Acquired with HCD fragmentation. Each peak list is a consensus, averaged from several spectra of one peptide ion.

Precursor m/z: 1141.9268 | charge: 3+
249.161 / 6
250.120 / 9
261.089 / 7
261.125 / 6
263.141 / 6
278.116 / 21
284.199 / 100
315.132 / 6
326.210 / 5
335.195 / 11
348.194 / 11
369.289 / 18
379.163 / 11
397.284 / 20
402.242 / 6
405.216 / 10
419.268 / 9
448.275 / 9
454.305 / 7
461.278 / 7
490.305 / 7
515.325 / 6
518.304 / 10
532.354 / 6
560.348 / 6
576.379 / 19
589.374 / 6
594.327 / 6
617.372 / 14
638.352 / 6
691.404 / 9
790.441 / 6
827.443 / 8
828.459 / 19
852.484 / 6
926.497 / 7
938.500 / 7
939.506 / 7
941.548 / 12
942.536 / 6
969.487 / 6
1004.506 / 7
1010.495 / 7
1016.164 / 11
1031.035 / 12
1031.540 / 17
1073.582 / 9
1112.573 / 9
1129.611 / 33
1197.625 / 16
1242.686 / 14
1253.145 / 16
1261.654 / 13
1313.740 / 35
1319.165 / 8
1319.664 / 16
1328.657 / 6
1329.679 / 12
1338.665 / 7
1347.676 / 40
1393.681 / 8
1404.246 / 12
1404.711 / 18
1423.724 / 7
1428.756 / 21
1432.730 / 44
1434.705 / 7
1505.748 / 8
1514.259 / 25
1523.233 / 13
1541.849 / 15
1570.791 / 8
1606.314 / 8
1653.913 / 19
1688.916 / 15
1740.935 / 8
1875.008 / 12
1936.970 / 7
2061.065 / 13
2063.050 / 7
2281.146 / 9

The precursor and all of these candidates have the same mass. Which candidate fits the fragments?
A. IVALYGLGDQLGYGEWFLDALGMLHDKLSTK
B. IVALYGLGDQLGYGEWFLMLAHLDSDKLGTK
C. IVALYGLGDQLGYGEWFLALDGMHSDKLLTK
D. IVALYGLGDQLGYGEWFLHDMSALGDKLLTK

Candidate A. Number of matched b and y ions: 29 for A, 22 for B, 23 for C and 21 for D.

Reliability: very high, 99%
What each peak is: 335.195 y_3; 448.275 y_4; 576.379 y_5; 691.404 y_6; 828.459 y_7; 941.548 y_8; 1129.611 y_10; 1242.686 y_11; 1313.740 y_12; 1428.756 y_13; 1541.849 y_14; 1688.916 y_15; 1875.008 y_16; 2061.065 y_18; 1031.035 y_18 2+; 1112.573 y_19 2+; 2281.146 y_20; 1197.625 y_21 2+; 1261.654 y_22 2+; 1319.165 y_23 2+; 1347.676 y_24 2+; 1432.730 y_26 2+; 1514.259 y_27 2+; 1570.791 y_28 2+; 1606.314 y_29 2+; 284.199 b_3; 397.284 b_4; 560.348 b_5; 617.372 b_6; 1253.145 y_22-NH3 2+; 1338.665 y_24-H2O 2+; 1423.724 y_26-H2O 2+; 1505.748 y_27-NH3 2+; 369.289 a_4; 532.354 a_5; 589.374 a_6; 278.116 internal GYG; 348.194 internal ALY; 405.216 internal ALYG; 942.536 y_8 isotope; 1031.540 y_18 2+ isotope; 1319.664 y_23 2+ isotope